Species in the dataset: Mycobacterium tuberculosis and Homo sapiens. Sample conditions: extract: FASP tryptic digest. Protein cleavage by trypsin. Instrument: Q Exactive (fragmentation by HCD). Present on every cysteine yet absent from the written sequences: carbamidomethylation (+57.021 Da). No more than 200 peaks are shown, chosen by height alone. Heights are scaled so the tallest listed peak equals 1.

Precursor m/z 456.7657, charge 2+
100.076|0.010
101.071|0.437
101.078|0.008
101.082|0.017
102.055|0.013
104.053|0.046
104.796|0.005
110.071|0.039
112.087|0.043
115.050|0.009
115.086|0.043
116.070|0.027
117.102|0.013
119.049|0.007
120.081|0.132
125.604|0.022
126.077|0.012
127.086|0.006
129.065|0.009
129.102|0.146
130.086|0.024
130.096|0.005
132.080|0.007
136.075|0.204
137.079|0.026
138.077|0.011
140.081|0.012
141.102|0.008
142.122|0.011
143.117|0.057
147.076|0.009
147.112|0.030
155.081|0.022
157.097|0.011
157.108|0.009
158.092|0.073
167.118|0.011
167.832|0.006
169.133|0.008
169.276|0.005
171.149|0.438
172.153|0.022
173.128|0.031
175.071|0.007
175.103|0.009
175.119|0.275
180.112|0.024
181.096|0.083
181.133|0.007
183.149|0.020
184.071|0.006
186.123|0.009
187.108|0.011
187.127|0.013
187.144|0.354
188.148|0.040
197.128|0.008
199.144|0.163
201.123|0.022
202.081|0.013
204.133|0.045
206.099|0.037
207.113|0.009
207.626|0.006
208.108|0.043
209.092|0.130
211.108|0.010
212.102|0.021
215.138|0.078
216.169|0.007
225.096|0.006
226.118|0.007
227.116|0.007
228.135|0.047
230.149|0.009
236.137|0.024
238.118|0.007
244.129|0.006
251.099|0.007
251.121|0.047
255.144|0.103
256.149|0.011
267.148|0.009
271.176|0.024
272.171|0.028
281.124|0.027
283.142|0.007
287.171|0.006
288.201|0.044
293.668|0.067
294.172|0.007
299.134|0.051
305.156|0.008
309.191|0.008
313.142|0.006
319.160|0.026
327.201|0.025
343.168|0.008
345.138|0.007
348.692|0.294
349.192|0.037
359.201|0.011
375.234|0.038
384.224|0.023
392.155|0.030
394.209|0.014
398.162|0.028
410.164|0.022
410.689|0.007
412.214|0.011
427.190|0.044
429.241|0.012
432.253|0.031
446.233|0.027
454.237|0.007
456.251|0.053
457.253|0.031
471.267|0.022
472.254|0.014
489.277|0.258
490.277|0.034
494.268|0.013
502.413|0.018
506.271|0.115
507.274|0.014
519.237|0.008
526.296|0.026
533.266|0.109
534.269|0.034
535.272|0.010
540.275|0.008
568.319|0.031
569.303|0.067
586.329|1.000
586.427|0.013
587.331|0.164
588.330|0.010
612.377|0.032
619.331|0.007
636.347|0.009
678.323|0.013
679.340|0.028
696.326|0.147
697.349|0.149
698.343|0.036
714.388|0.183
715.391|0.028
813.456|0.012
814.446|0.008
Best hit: VVQPGGSLR 99%
Monoisotopic mass: 911.5189 Da; Explained intensity: 55%; Bonds covered: 8 of 8; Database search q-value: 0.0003; Peptide ends: one end was not made by the enzyme; Order not shown by the fragments: none
Marked peaks: immonium Q at 101.071; immonium R-NH3 at 112.087; GG internal at 115.050; PG-CO internal at 127.086; PG internal at 155.081; y1-H2O at 157.108; y1-NH3 at 158.092; a2 at 171.149; a2 iso1 at 172.153; SL-CO internal at 173.128; y1 at 175.119; b2-H2O at 181.133; GGS-H2O internal at 184.071; b2 at 199.144; SL internal at 201.123; GGS internal at 202.081; y4-H2O++ at 207.626; PGG internal at 212.102; QP internal at 226.118; VQ internal at 228.135; y5-H2O++ at 236.137; y2-NH3 at 271.176; y2 at 288.201; y6++ at 293.668; y6++ iso1 at 294.172; PGGS internal at 299.134; b3-H2O at 309.191; b3 at 327.201; y7-H2O++ at 348.692; y7-H2O++ iso1 at 349.192; y3 at 375.234; y4 at 432.253; y5-H2O at 471.267; y5-NH3 at 472.254; y5 at 489.277; y5 iso1 at 490.277; y6-H2O at 568.319; y6-NH3 at 569.303; y6 at 586.329; y6 iso1 at 587.331; y6 iso2 at 588.330; y7 at 714.388; y7 iso1 at 715.391; y8 at 813.456